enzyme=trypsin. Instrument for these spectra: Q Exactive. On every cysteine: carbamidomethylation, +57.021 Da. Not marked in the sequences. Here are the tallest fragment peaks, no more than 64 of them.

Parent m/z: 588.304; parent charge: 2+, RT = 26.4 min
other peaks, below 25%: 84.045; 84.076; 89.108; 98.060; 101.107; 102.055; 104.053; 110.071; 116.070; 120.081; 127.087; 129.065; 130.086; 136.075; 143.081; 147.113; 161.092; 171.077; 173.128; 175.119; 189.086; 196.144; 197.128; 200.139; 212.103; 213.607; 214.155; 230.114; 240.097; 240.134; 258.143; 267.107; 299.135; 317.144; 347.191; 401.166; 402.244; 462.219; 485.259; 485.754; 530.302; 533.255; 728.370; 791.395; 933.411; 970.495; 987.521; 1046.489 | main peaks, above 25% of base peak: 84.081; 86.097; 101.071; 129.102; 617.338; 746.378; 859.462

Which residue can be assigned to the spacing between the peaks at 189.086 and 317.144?
Gap 128.058: glutamine (Q), residue mass 128.059.

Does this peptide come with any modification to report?
No, none.

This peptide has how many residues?
Its length is 10 residues.

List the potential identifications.
#1 STQIESQNLR [99%]

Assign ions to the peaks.
84.045 immonium E-H2O | 86.097 immonium L/I | 101.071 immonium Q | 102.055 immonium E | 161.092 a2 | 171.077 b2-H2O | 175.119 y1 | 189.086 b2 | 299.135 b3-H2O | 317.144 b3 | 402.244 y3 | 485.259 y8-H2O(2+) | 485.754 y8-NH3(2+) | 530.302 y4 | 617.338 y5 | 728.370 y6-H2O | 746.378 y6 | 859.462 y7 | 970.495 y8-NH3 | 987.521 y8

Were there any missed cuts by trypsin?
No.

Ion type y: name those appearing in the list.
y1, y3, y4, y5, y6, y7 and y8.

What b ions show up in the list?
b2 and b3.

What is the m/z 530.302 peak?
The peak at m/z 530.302 is the ion y4, which here means the last 4 residues (QNLR), charge 1+.